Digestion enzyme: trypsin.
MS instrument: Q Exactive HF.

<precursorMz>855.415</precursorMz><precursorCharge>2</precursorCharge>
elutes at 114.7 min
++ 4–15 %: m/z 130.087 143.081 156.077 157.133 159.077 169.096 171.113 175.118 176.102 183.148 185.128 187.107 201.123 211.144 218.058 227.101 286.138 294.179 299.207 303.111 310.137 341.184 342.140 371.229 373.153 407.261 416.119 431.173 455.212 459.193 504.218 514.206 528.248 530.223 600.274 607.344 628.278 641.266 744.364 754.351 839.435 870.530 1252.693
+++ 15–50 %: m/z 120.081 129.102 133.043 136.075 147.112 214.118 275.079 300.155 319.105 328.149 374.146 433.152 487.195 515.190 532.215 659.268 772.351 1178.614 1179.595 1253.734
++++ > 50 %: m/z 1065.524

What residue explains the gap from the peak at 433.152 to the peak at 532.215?
The two peaks differ by 99.063; this matches valine (V), residue mass 99.068.

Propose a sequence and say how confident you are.
TGC[Carbamidomethyl]NVLPETMAELFK (0.99)

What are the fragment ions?
120.081	imm. F
129.102	y1-H2O
130.087	y1-NH3
133.043	imm. C(cam)
147.112	y1
159.077	b2
294.179	y2
310.137	int(PET-H2O)
319.105	b3
328.149	int(PET)
374.146	int(C[Carbamidomethyl]NV)
407.261	y3
416.119	b4-NH3
431.173	int(GC[Carbamidomethyl]NV)
433.152	b4
459.193	int(PETM)
504.218	a5
514.206	b5-H2O
515.190	b5-NH3
530.223	int(PETMA)
532.215	b5
607.344	y5
628.278	b6-NH3
659.268	int(PETMAE)
839.435	y7
1065.524	y9
1178.614	y10

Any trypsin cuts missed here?
Zero.